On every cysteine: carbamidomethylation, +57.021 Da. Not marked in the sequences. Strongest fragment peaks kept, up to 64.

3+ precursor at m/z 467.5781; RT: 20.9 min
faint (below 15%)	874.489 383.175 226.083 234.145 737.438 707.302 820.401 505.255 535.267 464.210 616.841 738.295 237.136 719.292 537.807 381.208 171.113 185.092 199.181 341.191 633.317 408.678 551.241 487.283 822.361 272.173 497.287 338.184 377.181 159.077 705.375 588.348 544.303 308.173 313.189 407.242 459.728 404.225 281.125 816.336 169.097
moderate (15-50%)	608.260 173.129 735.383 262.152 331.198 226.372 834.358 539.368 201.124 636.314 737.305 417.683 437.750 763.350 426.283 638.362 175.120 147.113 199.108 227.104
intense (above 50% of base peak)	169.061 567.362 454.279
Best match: RPSILPEGSSDSR (99%)
Chemical formula: C57H97N19O22
Precursor error: +4.9 ppm
Share of listed intensity explained: 38%
Protein's organism: Homo sapiens
Order not shown by the fragments: R1-S3
Matched peaks:
175.120  y1
237.136  b2-NH3
262.152  y2
341.191  b3
377.181  y3
408.678  y8-H2O++
417.683  y8++
426.283  a4
454.279  b4
464.210  y4
539.368  a5
551.241  y5
567.362  b5
608.260  y6
719.292  y7-H2O
737.305  y7
834.358  y8

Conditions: The specimen is from Homo sapiens. The study tests whether a molecular glue-based PROTAC (CV2a), linking a 14-3-3/ERα stabilizer to a VHL ligand, stabilizes the 14-3-3/ERα complex in cells. MCF7 cells were treated with vehicle (DMSO) or 10 µM CV2a for 6 or 24 h, and endogenous 14-3-3 was immunoprecipitated and its interactors were profiled by label-free LC-MS/MS. Pan-14-3-3 antibody immunoprecipitation from 1 mg lysate on protein A/G magnetic beads, on-bead trypsin digestion, C18 desalting; nanoLC C18 50 cm, 68 min gradient, Orbitrap Exploris 480, DDA HCD positive mode. The sample: strain: MCF7; material: cells; extract: pan-14-3-3 immunoprecipitation. Proteins were digested with trypsin. Acquired on Orbitrap Exploris 480 with HCD.